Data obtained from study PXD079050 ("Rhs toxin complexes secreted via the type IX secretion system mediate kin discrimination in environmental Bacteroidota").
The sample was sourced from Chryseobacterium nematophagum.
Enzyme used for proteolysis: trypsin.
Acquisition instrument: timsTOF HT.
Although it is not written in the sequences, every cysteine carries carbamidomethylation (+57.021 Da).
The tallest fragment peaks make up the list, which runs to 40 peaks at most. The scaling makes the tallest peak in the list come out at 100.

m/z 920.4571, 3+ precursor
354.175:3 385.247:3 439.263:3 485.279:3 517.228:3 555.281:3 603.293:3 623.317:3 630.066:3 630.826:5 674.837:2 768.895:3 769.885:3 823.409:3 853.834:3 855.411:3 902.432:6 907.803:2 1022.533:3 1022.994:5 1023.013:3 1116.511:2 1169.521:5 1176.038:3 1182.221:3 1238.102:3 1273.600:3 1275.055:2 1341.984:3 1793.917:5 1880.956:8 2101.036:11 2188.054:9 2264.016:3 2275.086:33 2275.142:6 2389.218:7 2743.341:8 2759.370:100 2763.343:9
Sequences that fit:
1) LGNSISSGYSGTVFEPIDEFKGDIAR (highly likely, 90%)
Modified residues: none
Molecular formula: C122H187N31O42
Monoisotopic mass: 2758.3450 Da
Error: +1.6 ppm
Explained intensity: 64%
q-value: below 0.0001
Peak identities:
354.18	b_4-18
485.28	b_5
555.28	b_6-17
630.83	y_11^2
768.90	y_13^2
1238.10	y_23^2
1793.92	y_16
1880.96	y_17
2101.04	y_19
2188.05	y_20
2275.09	y_21
2759.37	prec